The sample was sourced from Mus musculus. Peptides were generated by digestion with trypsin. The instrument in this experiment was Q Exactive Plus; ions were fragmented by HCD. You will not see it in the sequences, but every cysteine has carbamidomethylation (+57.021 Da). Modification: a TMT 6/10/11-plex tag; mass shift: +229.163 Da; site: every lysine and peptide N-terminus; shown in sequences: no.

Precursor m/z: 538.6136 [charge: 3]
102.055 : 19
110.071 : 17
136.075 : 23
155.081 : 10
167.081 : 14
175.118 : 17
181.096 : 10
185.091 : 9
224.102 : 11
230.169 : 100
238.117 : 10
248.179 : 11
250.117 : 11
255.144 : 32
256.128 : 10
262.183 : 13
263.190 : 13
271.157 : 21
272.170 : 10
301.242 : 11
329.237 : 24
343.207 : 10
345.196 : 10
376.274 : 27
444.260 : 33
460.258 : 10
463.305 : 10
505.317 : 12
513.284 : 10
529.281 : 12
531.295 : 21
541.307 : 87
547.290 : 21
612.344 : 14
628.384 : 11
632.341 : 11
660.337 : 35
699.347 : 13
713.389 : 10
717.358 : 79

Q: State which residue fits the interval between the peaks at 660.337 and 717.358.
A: They sit 57.021 apart, and that matches glycine (G) (residue mass 57.021).

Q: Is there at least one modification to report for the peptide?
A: No, nothing to report.

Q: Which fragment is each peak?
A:
ion	m/z
y1	175.118
y2	272.170
y3	343.207
y5	541.307
y5 2+	271.157
y6	612.344
y7	713.389
b1	329.237
b2	444.260
b3	531.295
b4	660.337
b5	717.358
y2-NH3	255.144
b3-H2O	513.284
b5-H2O	699.347
a1	301.242
a4	632.341
internal-GP	155.081
internal-PS-H2O	167.081
internal-PS	185.091
immonium E	102.055
cleaved tag	230.169

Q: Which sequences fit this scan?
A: VDSEGPSTAPTAPR (0.99)